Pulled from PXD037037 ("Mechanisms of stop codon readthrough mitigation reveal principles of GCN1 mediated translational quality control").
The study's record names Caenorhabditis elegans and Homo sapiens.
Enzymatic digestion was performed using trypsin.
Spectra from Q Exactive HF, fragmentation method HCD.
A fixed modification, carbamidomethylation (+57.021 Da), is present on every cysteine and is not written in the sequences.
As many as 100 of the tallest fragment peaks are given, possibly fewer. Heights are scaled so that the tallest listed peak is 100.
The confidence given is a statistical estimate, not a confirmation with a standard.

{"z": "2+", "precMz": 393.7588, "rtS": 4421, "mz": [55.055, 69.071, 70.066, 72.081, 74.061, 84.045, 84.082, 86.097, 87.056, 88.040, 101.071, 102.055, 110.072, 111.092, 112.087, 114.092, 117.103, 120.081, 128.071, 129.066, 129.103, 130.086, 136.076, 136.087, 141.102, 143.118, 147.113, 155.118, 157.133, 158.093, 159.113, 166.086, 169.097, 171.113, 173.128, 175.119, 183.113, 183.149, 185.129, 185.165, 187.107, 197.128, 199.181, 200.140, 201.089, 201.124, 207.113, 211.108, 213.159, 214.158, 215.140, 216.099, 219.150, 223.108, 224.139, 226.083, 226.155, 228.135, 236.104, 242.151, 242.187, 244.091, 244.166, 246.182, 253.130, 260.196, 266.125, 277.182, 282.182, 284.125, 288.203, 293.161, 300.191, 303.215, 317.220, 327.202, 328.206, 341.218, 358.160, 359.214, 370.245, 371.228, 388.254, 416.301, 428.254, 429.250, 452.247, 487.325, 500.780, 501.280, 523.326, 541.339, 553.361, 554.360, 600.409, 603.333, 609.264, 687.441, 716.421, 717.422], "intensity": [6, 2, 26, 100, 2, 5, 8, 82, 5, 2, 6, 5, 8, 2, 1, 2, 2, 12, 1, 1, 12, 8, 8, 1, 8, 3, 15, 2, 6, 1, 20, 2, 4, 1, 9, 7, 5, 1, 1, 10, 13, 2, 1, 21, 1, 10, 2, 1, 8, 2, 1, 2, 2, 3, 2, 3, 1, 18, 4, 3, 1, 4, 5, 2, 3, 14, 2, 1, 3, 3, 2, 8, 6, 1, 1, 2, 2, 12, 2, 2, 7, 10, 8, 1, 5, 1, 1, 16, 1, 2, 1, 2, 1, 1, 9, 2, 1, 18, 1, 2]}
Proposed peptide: VSIVQLK - 99%
Chemical formula: C36H67N9O10
Monoisotopic mass: 785.5011 Da
Error: +2.5 ppm
Explained intensity: 67%
From protein: WD_REPEATS_REGION domain-containing protein (swan-1, Q93758)
Position in protein: 92-98
Observed mass: 785.503 Da
Residues whose order the peaks leave open: none
Peak labels: 72.08 Imm-V, 84.05 Imm-Q-NH3, 84.08 Imm-K-NH3, 86.10 Imm-L/I, 101.07 Imm-Q, 129.10 y1-H2O, 130.09 y1-NH3, 147.11 y1, 159.11 a2, 169.10 b2-H2O, 173.13 int(SI-CO), 183.11 int(SI-H2O), 187.11 b2, 200.14 int(VQ-CO), 201.12 int(SI), 228.14 int(VQ), 242.15 int(QL), 242.19 y2-H2O, 244.17 y4²⁺, 260.20 y2, 282.18 b3-H2O, 300.19 b3, 341.22 int(IVQ), 370.25 y3-H2O, 371.23 y3-NH3, 388.25 y3, 428.25 int(SIVQ), 487.33 y4, 600.41 y5, 687.44 y6
Further peaks fit a co-eluting peptide: VLNELPADYHLRK (4+), giving 213.16 b2, 303.22 y2, 327.20 b3, 416.30 y3, 553.36 y4, 716.42 y5